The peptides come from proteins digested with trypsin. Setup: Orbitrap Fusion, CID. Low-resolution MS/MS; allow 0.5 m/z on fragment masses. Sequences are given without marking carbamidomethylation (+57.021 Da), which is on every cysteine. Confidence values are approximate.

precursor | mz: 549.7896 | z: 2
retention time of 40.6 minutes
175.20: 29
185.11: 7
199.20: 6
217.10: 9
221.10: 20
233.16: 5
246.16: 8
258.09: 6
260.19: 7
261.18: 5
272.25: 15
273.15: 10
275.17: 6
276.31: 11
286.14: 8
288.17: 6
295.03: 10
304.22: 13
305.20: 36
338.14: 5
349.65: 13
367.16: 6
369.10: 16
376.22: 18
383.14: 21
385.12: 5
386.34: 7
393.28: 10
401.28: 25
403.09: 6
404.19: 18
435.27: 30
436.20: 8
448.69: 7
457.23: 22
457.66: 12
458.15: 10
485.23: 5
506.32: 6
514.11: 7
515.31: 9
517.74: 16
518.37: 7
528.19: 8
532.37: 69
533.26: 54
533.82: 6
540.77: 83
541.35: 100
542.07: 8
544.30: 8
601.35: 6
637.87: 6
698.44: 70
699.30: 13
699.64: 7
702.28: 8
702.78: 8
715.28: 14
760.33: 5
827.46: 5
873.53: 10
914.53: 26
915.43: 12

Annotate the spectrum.
y1 (175.20) | y2 (304.22) | y5 (601.35) | y6 (698.44) | y7 (827.46) | y8 (914.53) | b2 (185.11) | b3 (272.25) | b4 (401.28) | parent-H2O 2+ (540.77) | y6 13C (699.30) | y8 13C (915.43)

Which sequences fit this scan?
  LASEPPLSER (99%)

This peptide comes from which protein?
Zinc transporter ZIP11 (AB1Y20_010267, A0AB34K3W9), residues 56 to 65.

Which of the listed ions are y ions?
y1, y2, y5, y6, y7 and y8.

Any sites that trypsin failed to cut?
No.

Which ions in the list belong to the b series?
b2, b3 and b4.